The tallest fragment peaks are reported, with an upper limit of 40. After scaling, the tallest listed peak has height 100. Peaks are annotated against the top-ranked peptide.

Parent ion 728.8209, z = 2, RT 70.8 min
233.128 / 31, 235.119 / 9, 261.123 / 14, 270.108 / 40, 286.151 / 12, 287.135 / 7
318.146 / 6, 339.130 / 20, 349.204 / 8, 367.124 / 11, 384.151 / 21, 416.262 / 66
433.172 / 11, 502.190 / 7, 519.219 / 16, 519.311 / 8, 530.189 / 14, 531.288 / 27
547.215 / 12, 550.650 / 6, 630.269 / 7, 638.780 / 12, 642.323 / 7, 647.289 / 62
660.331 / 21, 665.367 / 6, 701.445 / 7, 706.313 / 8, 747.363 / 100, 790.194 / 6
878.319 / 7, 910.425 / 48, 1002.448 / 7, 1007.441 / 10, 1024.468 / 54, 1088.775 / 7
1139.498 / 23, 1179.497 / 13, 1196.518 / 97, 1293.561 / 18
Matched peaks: 416.262 y3 | 531.288 y4 | 660.331 y5 | 747.363 y6 | 910.425 y7 | 1024.468 y8 | 1139.498 y9 | 1196.518 y10 | 1293.561 y11 | 647.289 y11 2+ | 261.123 b2 | 318.146 b3 | 433.172 b4 | 547.215 b5 | 286.151 y2-NH3 | 642.323 y5-H2O | 1007.441 y8-NH3 | 1179.497 y10-NH3 | 638.780 y11-NH3 2+ | 530.189 b5-NH3 | 233.128 a2 | 519.219 a5 | 270.108 int. PGD | 384.151 int. PGDN
Candidate peptides: {"YPGDNYSEDLQR": 0.99}
Mass error: +0.4 ppm
Backbone bonds with an ion: 9 of 11
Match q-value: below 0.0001
Measured neutral mass: 1455.627 Da
Residues the ladder does not order: L10-R12

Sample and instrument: The biological source of the sample is Chlorobaculum tepidum TLS. Experimental condition: material: whole cell lysate; time: 40 hours post incubation. The enzyme used for digestion was trypsin. The spectra were recorded with HCD fragmentation.